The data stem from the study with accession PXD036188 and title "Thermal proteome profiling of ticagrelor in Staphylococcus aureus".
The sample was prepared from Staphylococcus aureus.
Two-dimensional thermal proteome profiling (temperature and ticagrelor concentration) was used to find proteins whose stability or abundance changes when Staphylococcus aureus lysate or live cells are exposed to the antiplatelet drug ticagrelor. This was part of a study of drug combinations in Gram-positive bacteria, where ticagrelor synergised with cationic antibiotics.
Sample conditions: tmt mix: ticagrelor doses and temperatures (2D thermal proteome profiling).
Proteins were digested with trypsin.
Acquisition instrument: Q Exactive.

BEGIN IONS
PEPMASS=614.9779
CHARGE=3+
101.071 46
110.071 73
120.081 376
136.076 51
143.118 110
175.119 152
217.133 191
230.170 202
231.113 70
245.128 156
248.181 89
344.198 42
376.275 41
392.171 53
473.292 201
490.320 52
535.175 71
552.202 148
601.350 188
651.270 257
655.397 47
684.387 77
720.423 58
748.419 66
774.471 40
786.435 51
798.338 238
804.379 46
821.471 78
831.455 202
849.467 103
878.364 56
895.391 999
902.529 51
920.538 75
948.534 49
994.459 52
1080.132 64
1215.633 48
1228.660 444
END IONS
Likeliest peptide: K[+229.1629]DQFTVPFVC[+57.0215]GC[+57.0215]R 0.90; else [+229.1629]-KDQFTVPFVC[+57.0215]GC[+57.0215]R 0.10
The site of the modification is ambiguous.
Mods: a TMT 6/10/11-plex tag on K1, carbamidomethylation on C10 and carbamidomethylation on C12
Molecular formula: C78[13C]4H128N21[15N]O22S2
Theoretical neutral mass: 1841.9120 Da
Precursor error: -0.0 ppm
Share of listed intensity explained: 75%
Taxon: Staphylococcus aureus
Neutral mass: 1841.912 Da
Residues whose order the peaks leave open: K1-D2, G11-C12
Ion assignments for the first candidate:
101.071 imm(Q)
120.081 imm(F)
175.119 y(1)
217.133 internal PF-28
230.170 cleaved tag
245.128 internal PF
344.198 internal VPF
392.171 y(3)
473.292 b(2)
535.175 y(4)-17
552.202 y(4)
601.350 b(3)
651.270 y(5)
720.423 a(4)
748.419 b(4)
798.338 y(6)
821.471 a(5)
831.455 b(5)-18
849.467 b(5)
878.364 y(7)-17
895.391 y(7)
920.538 a(6)
948.534 b(6)
994.459 y(8)